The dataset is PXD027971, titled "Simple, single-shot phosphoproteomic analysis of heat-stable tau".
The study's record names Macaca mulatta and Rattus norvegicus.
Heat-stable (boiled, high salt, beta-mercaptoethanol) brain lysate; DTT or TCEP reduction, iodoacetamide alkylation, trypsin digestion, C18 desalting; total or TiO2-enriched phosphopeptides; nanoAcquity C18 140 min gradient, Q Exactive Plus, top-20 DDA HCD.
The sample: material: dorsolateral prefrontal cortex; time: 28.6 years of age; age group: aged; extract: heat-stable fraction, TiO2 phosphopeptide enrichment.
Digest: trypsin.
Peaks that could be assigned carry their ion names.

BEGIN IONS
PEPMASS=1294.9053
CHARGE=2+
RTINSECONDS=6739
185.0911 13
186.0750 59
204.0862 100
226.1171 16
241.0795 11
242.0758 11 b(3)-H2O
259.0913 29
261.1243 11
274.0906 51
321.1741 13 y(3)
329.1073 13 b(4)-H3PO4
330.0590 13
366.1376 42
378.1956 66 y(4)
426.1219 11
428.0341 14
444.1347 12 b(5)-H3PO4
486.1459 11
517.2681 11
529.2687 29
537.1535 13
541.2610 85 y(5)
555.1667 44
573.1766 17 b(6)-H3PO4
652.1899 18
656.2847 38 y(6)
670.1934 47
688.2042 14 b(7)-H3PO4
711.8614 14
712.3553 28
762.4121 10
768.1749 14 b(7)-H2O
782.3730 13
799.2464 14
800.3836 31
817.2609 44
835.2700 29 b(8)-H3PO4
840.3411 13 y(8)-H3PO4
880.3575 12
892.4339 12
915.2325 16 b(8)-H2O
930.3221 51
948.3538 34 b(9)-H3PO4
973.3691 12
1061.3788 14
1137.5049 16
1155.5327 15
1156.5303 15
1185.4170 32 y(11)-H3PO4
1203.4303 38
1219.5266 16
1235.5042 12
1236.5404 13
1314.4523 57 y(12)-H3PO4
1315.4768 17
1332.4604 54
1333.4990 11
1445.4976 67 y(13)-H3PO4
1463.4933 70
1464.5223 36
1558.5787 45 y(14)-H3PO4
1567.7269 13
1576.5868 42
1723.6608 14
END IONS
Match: DSGS[Phospho]DEDFLMEDDDDS[Phospho]DYGSSK (tentative); DS[Phospho]GSDEDFLMEDDDDS[Phospho]DYGSSK (tentative)
Same sequence; the site is what is uncertain.
Observed mass: 2587.796 Da